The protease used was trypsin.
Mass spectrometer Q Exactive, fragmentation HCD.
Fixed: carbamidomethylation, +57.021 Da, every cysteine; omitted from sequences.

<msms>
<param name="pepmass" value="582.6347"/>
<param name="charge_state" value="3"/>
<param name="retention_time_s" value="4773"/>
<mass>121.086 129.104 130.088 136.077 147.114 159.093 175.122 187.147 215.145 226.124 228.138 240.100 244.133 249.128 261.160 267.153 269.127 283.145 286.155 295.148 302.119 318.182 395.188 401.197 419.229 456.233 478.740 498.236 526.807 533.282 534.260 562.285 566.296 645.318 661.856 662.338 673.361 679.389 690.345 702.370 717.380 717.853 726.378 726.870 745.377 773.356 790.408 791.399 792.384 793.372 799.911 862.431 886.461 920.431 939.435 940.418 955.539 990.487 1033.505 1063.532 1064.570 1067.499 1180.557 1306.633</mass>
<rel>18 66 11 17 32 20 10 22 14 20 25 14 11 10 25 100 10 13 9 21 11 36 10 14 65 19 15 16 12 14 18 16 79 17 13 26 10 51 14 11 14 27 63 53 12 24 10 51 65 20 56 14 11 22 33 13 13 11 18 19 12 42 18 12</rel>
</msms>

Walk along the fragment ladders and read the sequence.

The precursor has m/z 582.6347 and charge 3+, which gives a neutral mass of 1744.882 Da.

The y series goes from the C-terminus, and its starting value is water plus a proton (19.018):
y1 147.114: +128.096 = K
y2 261.160: +114.046 = N
y3 318.182: +57.022 = G
y4 419.229: +101.047 = T
y5 566.296: +147.067 = F
y6 679.389: +113.093 = L/I
Final y -> MH+: 1066.50 = a gap, left open

b ladder (N-terminus first), start = proton (1.007):
b2 295.148: +294.141 = possibly F + F
b? 792.384: +497.236 = a gap, left open
b? 939.435: +147.051 = F
b? 1067.499: +128.064 = Q

These steps get as far as {294.141}{497.236}FQLFTGNK, leaving the gaps open. Read L as L or I.

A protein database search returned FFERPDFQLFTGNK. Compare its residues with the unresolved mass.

294.141: FF, 294.137 by calculation
497.236: ERPD, 497.223 by calculation
Whole peptide: calculated 1744.857 Da, measured 1744.882.

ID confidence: 99%
Fragment annotation:
129.10 → y(1)-H2O
130.09 → y(1)-NH3
147.11 → y(1)
244.13 → y(2)-NH3
249.13 → internal FT
261.16 → y(2)
267.15 → a(2)
286.16 → internal ER
295.15 → b(2)
318.18 → y(3)
419.23 → y(4)
498.24 → internal ERPD
534.26 → b(8)++
562.29 → b(4)-H2O
566.30 → y(5)
661.86 → y(11)++
679.39 → y(6)
717.38 → y(12)-H2O++
717.85 → y(12)-NH3++
726.38 → y(12)++
790.41 → y(7)-NH3
791.40 → y(13)-NH3++
792.38 → b(6)
799.91 → y(13)++
939.44 → b(7)
1067.50 → b(8)